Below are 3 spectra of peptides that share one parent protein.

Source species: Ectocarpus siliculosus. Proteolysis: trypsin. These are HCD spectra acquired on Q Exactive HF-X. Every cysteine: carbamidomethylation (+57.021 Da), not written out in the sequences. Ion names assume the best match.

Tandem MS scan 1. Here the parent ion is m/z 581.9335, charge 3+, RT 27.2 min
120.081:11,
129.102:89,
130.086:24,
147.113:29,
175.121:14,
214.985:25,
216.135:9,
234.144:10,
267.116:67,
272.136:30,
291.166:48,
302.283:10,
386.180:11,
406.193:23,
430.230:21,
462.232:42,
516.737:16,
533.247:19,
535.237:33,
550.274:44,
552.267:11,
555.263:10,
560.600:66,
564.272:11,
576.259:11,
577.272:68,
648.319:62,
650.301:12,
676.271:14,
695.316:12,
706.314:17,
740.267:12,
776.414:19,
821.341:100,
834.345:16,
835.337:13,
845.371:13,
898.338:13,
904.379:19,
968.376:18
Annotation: y1 +K (147.113), y2 +S (234.144), y3 +G (291.166), y4 +D (406.193), y5 +E (535.237), y6 +L (648.319), y7 +K (776.414), y8++ +M(ox) (462.232), b5 (577.272), b6 +E (706.314), b7 +D (821.341), b8 +M(ox) (968.376), y1-H2O (129.102), y1-NH3 (130.086), y2-H2O (216.135), y8-CH4SO++ (430.230), b8-CH4SO (904.379), precursor-CH4SO+++ (560.600), precursor-NH3+++ (576.259), imm F (120.081)
Sequence: RGTFDEDM(ox)KLEDGSK (confidence 0.99)

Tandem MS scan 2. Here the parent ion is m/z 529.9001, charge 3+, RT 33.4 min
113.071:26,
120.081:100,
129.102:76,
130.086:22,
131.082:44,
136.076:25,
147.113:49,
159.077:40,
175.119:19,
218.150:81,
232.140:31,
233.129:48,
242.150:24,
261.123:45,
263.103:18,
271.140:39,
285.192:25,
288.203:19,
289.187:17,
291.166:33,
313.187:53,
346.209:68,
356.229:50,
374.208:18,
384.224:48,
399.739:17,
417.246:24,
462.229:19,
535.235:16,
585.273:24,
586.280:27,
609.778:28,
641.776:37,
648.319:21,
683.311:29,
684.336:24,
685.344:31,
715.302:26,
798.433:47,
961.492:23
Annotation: y1 +K (147.113), y3 +GS (291.166), y5 +ED (535.235), y6 +L (648.319), y8++ +M(ox)K (462.229), y11++ +DED (641.776), b2 +GT (159.077), y1-H2O (129.102), y1-NH3 (130.086), y11-CH4SO++ (609.778), a2 (131.082), imm F (120.081)
Sequence: GTFDEDM(ox)KLEDGSK (confidence 0.99)

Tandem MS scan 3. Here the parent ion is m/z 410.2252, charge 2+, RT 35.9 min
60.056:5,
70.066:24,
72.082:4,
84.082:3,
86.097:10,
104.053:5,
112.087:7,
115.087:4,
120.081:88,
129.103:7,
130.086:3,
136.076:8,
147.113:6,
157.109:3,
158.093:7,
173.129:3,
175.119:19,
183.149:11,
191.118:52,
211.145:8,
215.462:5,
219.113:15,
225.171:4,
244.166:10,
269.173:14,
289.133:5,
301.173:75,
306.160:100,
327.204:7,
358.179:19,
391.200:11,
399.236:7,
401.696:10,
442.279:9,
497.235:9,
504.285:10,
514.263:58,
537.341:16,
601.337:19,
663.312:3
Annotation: y1 +K (147.113), y2 +P (244.166), y3 +M(ox) (391.200), y4 +I (504.285), y5 +P (601.337), y5++ (301.173), b2 +FA (219.113), y1-H2O (129.103), y1-NH3 (130.086), y3-CH4SO (327.204), y5-CH4SO (537.341), y5-CH4SO++ (269.173), a2 (191.118), internal PI-CO (183.149), internal PI (211.145), internal PIM(ox) (358.179), imm P (70.066), imm K-NH3 (84.082), imm L/I (86.097), imm M (104.053), imm F (120.081)
Sequence: FAPIM(ox)PK (confidence 0.99)

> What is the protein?
Enoyl-(Acyl carrier protein) reductase (Esi_0036_0144, D8LLF7).

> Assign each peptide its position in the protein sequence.
RGTFDEDMKLEDGSK (112-126), GTFDEDMKLEDGSK (113-126), FAPIMPK (218-224).

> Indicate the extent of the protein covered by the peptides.
Covered: 22 of 362 residues = 6%.